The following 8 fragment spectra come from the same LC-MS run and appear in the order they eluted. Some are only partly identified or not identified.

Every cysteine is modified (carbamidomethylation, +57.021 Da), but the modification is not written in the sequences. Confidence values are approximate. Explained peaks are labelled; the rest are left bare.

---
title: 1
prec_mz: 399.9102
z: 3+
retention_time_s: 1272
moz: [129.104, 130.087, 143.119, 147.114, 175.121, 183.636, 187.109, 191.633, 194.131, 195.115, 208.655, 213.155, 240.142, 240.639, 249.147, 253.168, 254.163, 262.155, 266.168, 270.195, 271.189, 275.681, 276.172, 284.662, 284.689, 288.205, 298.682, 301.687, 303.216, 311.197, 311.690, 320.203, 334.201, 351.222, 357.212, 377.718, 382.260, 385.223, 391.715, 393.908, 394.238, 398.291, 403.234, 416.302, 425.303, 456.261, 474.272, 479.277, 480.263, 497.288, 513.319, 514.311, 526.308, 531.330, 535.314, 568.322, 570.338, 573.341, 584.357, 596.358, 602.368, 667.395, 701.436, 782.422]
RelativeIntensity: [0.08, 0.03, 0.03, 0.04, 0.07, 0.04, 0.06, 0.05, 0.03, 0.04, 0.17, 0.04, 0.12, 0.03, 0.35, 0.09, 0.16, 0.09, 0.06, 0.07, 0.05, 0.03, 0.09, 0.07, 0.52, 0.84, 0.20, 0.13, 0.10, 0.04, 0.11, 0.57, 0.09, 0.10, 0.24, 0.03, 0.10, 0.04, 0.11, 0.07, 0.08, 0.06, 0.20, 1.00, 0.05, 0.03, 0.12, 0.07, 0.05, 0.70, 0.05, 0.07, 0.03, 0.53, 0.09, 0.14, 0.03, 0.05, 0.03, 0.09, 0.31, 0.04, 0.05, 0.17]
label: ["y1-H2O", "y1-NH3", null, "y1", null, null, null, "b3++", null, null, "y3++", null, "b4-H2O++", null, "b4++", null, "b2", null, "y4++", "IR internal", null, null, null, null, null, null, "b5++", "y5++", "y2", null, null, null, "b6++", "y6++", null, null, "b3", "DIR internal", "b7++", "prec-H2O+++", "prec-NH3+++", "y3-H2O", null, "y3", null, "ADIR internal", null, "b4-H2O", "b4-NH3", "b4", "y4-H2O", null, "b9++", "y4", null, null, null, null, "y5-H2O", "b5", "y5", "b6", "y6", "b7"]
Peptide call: PRKDVADIRK - high, 99%
Modifications: none; Stretches of unproven order: P1-R2

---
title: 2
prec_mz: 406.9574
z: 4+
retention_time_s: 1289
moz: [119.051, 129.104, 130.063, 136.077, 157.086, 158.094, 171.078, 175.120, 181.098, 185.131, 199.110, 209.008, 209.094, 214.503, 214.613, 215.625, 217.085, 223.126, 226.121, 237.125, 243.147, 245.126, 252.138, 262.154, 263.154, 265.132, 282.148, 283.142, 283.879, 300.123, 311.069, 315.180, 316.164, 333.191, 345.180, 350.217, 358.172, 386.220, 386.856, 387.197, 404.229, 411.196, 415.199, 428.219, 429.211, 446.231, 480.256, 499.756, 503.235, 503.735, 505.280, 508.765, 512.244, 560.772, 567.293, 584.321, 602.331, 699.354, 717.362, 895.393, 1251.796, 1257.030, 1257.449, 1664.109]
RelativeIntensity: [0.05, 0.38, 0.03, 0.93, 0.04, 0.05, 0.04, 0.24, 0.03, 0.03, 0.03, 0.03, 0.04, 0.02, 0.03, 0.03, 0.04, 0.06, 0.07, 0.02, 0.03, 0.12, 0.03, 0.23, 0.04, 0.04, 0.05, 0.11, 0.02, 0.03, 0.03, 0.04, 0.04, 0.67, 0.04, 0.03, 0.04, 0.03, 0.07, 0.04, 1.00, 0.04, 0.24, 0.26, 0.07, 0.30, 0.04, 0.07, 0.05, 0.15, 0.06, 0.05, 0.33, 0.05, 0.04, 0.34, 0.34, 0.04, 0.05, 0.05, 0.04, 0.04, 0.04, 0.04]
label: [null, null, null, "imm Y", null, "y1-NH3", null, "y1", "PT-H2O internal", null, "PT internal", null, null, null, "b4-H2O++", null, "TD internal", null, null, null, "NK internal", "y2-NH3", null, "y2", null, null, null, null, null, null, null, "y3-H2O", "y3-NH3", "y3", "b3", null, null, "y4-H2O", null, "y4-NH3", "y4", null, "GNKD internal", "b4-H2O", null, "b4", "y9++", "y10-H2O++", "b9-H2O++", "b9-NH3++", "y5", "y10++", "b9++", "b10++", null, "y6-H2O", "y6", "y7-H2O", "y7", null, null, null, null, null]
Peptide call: KTDTYGNKDPTAASR - high, 99%
Modifications: none; Stretches of unproven order: K1-D3, N7-K8

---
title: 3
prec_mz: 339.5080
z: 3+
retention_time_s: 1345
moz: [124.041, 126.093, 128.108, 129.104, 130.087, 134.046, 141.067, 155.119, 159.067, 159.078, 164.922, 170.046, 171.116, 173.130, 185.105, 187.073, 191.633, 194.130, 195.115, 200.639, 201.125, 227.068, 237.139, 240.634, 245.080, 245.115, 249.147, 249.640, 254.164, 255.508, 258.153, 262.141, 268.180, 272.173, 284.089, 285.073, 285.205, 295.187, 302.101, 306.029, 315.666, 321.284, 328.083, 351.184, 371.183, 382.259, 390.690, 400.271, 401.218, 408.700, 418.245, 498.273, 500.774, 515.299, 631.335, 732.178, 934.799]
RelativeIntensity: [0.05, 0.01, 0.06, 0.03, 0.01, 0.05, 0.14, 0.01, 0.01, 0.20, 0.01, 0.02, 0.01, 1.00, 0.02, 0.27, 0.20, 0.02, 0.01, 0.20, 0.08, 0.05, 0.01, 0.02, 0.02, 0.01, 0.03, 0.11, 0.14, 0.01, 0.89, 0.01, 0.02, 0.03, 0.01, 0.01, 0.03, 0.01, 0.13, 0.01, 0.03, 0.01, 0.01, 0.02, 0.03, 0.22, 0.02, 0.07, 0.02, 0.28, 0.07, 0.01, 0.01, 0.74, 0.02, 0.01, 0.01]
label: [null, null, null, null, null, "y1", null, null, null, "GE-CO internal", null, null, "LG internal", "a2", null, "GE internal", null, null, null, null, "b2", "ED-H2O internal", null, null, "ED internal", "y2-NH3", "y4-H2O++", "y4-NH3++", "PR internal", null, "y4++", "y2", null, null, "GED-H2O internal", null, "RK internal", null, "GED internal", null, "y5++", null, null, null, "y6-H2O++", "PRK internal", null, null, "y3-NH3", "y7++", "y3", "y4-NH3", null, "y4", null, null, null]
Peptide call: SLGEDPRKD - high, 98%
Modifications: none; Stretches of unproven order: S1-L2, G3-E4

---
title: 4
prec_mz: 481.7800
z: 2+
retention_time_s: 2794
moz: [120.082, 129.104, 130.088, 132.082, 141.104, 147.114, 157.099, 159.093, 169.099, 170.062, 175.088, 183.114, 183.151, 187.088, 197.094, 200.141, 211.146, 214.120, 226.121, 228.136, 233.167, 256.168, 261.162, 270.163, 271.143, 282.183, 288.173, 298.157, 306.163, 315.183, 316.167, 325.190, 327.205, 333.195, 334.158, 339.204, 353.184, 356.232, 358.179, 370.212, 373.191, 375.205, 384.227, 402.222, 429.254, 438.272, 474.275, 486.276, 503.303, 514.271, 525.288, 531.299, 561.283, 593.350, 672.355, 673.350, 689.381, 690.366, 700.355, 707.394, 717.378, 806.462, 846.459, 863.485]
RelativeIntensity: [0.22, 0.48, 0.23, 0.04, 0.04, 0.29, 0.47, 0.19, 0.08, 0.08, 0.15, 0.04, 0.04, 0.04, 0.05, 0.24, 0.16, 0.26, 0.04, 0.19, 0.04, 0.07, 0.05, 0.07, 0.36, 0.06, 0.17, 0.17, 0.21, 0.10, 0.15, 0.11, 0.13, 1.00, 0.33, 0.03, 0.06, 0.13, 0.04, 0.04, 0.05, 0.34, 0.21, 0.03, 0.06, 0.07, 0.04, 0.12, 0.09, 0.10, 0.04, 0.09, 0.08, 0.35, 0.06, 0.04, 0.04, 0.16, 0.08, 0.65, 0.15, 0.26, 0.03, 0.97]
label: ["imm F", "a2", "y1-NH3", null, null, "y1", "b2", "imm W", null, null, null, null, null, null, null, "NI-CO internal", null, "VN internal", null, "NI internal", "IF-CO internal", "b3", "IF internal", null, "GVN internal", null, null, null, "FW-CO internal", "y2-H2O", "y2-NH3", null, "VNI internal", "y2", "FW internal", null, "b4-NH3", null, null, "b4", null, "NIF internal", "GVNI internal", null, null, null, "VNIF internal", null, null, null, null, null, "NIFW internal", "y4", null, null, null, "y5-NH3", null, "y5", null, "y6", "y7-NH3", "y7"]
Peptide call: VGVNIFWK - high, 99%
Modifications: none; Stretches of unproven order: I5-F6

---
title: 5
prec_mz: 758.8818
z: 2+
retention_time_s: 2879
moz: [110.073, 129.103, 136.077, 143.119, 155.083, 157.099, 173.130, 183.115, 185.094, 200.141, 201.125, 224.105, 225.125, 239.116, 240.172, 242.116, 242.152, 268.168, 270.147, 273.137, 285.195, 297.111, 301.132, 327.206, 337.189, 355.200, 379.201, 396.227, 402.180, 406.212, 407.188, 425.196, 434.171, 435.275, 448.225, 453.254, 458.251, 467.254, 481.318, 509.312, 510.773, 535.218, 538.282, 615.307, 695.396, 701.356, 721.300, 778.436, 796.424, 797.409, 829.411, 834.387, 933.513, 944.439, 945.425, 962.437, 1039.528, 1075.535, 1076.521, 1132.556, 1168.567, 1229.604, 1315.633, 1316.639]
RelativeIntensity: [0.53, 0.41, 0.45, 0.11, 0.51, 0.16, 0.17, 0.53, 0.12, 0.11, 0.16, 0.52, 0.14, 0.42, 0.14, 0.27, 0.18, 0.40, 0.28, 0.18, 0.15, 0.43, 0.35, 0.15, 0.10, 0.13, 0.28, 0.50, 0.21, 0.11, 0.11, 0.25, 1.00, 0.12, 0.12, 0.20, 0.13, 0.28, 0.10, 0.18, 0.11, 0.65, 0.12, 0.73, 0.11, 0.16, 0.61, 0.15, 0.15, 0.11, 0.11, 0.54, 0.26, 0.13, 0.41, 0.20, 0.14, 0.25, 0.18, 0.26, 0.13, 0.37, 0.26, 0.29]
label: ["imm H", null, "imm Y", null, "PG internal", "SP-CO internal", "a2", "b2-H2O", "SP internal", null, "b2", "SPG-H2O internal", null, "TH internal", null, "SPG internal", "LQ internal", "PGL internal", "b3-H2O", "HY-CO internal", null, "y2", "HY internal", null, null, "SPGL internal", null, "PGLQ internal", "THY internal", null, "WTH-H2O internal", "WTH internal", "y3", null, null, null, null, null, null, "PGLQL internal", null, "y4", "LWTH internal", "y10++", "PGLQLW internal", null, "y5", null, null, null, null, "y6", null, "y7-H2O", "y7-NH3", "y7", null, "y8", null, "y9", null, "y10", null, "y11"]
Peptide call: ISSPGLQLWTHYD - high, 99%
Modifications: none; Stretches of unproven order: I1-S2, Y12-D13

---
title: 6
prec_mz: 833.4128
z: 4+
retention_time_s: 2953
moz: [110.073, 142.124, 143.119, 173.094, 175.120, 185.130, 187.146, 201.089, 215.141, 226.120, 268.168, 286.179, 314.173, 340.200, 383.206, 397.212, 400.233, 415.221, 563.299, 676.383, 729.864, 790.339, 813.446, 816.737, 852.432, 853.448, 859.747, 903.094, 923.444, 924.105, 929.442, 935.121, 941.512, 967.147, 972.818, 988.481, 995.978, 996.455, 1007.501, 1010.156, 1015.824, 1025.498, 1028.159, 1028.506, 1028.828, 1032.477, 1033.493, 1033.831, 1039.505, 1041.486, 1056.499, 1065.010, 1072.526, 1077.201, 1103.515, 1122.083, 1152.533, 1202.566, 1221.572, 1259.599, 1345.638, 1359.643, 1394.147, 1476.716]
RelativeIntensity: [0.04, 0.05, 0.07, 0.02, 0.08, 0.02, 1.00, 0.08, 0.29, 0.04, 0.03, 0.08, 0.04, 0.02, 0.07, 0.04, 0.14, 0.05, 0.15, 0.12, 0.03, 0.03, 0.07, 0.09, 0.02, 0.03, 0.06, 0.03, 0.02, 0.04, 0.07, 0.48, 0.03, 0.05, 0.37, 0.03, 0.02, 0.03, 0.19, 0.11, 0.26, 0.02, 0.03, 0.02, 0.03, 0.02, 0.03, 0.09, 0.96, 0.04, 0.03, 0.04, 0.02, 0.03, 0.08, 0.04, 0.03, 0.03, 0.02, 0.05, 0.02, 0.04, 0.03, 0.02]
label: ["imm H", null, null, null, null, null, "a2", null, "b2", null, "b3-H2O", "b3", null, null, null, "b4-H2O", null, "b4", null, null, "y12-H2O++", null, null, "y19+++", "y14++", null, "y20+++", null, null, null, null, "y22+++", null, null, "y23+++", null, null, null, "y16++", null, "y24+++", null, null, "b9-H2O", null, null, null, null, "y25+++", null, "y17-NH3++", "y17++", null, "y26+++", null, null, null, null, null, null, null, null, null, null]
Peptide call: TLAELPEEYRDFYARRM(+15.99)VLHIQDKAYS - fairly high, 90%
Modifications: oxidation on M17; Stretches of unproven order: P6-E7, Y9-R10, F12-Y13, A14-S27

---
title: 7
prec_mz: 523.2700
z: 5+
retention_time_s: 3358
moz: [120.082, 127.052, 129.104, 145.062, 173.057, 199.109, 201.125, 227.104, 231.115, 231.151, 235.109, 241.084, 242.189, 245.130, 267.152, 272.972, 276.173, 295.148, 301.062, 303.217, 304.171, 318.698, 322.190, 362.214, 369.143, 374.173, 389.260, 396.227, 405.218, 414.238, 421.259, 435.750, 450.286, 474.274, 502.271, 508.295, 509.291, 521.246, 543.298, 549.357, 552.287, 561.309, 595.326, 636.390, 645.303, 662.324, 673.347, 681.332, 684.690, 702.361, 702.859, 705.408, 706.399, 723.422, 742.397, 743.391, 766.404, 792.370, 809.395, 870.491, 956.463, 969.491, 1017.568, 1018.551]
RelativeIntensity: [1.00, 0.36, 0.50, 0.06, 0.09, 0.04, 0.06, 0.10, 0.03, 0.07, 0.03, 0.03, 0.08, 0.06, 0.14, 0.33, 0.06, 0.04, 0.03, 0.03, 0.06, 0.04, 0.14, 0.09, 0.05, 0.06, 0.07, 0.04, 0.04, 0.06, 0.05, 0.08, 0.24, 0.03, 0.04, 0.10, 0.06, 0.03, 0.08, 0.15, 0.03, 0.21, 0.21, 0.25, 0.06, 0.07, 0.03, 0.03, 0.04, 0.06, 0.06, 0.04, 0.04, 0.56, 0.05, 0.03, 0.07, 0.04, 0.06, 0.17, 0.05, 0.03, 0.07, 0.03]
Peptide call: none found

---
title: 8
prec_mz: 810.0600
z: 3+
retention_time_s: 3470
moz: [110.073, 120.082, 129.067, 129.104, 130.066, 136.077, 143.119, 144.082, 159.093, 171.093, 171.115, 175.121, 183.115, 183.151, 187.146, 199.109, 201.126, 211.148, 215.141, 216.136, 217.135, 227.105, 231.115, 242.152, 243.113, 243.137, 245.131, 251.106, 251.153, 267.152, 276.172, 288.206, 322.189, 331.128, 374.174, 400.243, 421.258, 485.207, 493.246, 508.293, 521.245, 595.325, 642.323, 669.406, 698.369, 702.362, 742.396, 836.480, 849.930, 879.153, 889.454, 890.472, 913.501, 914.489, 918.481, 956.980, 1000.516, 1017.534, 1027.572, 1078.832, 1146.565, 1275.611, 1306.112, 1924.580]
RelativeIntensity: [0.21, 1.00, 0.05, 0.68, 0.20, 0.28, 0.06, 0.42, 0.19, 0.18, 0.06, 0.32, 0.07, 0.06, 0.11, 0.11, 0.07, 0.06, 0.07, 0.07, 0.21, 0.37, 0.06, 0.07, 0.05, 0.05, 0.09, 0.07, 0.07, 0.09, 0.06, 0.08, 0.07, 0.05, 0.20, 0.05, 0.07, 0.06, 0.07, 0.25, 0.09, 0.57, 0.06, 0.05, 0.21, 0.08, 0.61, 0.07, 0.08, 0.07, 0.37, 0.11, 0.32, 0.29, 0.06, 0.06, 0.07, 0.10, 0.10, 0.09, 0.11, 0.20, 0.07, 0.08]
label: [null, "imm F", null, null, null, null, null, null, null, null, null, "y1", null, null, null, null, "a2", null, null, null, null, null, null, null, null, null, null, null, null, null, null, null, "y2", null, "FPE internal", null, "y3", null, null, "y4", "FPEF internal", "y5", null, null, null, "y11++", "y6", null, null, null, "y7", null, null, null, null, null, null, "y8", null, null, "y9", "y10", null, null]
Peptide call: DIKFPEFFKEEQFFSSVFR via the M+1 peak - fairly high, 90%
Modifications: none; Stretches of unproven order: D1-F8

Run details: The sample analysed here came from Homo sapiens. Ion dissociation was performed by HCD.